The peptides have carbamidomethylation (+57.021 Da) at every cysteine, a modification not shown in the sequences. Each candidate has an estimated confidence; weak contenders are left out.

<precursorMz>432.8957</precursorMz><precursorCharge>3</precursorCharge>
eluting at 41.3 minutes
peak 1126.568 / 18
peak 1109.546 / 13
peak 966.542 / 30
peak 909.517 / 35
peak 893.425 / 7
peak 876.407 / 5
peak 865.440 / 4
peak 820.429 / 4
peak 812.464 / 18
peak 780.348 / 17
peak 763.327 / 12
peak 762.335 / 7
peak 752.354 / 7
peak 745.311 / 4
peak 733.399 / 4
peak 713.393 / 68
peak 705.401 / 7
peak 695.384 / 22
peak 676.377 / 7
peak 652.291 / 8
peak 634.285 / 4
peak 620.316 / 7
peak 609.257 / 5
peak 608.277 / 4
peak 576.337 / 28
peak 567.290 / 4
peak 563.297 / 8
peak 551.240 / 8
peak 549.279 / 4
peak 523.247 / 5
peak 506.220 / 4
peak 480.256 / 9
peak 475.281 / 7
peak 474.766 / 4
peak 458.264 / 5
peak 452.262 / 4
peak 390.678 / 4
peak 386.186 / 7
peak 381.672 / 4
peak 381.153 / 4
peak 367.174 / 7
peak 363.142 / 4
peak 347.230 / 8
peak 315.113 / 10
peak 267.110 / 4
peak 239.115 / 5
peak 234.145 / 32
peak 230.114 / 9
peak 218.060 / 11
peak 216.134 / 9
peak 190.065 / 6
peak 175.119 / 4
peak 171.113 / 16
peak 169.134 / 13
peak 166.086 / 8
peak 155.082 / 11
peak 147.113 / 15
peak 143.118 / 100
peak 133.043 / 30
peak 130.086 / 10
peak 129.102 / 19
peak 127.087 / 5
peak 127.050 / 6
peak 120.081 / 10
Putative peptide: GLCGPVHTQISK
Estimated confidence: 99%
Monoisotopic mass: 1295.6656 Da
Matched intensity: 73%
Backbone bonds with an ion: 9 of 11
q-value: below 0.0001
Protein: ATP synthase subunit gamma (g.2178, A0A1B6EJI0)
Residues: 81-92
Neutral mass: 1295.665 Da
Residues whose order the peaks leave open: G1-L2, T8-Q9
Identified fragments:
y1	147.113
y2	234.145
y3	347.230
y5	576.337
y6	713.393
y7	812.464
y8	909.517
y9	966.542
y10	1126.568
b2	171.113
y1-H2O	129.102
y1-NH3	130.086
y2-H2O	216.134
y4-NH3	458.264
y6-H2O	695.384
y9-H2O++	474.766
y10-NH3	1109.546
a2	143.118
GP-CO internal	127.087
GP internal	155.082
CG-CO internal	190.065
CG internal	218.060
TQ internal	230.114
HT internal	239.115
CGP internal	315.113
HTQ internal	367.174
HTQI internal	480.256
PVHTQ internal	563.297
PVHTQI internal	676.377
imm. C(cam)	133.043

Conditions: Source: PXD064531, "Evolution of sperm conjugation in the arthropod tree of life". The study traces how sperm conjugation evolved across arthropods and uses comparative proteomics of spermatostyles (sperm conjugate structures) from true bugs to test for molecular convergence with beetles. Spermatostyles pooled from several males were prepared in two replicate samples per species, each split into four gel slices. Experimental condition: organism: Cuerna striata; material: spermatostyles (pooled from several males); extract: SDS-PAGE gel slice, in-gel tryptic digest; fraction: gel slice 3. Proteolysis was carried out with trypsin. Acquisition was done on Orbitrap Fusion Lumos.